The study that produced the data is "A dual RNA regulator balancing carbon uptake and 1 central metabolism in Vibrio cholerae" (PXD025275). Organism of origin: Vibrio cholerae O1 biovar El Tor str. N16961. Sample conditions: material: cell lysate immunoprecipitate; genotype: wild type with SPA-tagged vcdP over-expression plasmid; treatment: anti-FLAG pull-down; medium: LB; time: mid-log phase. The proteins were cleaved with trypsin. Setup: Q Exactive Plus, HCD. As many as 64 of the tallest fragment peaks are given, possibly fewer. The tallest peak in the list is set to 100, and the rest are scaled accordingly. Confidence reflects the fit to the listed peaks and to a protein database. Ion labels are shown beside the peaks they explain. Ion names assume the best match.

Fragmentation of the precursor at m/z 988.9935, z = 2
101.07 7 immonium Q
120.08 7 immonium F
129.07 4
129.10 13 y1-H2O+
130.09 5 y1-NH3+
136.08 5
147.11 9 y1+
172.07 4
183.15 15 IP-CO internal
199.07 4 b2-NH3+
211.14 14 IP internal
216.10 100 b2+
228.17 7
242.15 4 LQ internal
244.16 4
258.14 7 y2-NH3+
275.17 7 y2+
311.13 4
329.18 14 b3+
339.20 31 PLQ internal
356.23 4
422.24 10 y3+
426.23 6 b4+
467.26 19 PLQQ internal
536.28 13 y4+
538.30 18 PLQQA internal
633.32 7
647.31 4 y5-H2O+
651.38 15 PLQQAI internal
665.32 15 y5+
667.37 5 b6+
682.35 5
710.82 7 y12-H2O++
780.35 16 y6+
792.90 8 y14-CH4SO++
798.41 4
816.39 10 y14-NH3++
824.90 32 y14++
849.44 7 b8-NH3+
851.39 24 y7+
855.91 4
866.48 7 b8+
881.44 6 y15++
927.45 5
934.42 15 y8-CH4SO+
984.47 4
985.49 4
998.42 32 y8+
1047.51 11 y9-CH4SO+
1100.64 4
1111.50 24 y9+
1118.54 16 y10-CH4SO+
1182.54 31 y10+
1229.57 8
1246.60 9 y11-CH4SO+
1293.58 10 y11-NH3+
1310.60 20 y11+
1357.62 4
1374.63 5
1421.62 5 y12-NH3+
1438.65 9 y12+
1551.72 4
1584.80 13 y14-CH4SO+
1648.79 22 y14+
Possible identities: {"TNIPLQQAIM[Oxidation]ADENFQK": 0.99}
Modifications: oxidation on M10; Elemental formula: C85H137N23O29S; Mass error: +2.6 ppm; Matched intensity: 88%; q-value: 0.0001; Protein match: Biotin carboxylase (VC_0295, Q9KV62); Species: Vibrio cholerae; Order not shown by the fragments: T1-N2